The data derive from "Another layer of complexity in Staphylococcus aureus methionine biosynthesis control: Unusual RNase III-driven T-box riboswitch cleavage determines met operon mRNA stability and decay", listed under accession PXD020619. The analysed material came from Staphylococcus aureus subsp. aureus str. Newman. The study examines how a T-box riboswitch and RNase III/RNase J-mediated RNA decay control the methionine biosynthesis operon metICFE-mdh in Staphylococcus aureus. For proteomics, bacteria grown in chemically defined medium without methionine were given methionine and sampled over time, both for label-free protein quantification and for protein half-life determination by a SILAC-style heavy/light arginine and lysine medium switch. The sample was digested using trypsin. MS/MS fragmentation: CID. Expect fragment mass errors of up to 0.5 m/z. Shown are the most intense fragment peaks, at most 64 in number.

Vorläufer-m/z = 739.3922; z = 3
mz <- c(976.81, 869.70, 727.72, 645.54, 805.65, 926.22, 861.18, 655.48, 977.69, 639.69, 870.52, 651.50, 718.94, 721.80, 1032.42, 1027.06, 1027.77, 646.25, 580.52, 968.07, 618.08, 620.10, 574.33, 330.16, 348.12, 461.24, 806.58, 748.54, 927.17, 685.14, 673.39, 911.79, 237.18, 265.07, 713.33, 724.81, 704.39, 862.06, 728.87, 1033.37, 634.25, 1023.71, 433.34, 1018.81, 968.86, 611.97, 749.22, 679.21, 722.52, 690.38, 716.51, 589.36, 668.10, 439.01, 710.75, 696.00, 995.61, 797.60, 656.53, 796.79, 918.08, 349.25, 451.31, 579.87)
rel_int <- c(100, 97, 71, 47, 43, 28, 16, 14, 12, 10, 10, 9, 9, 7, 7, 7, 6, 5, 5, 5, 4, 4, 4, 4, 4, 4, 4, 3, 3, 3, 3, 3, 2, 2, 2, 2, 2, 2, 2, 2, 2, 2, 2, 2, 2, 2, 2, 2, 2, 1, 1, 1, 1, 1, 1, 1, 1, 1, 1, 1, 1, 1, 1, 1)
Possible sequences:
1. YTTIQNWANNVYNLVTK[+8.0142]R[+10.0083] 0.99
Error: +1.9 ppm
Matched intensity: 53%
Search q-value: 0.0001
Protein: Iron-sulfur cluster assembly SufBD family protein SAV0846 (SAV0846, Q99VF9)
Stretches of unproven order: N6-W7, N9-R18
Ions assigned:
237.18: a2
265.07: b2
348.12: b3-18
461.24: b4-18
620.10: y10(2+)
651.50: y16(3+)
655.48: y11(2+)
685.14: y17(3+)
704.39: b6-17
805.65: y13(2+)
869.70: y14(2+)
926.22: y15(2+)
976.81: y16(2+)
1027.06: y17(2+)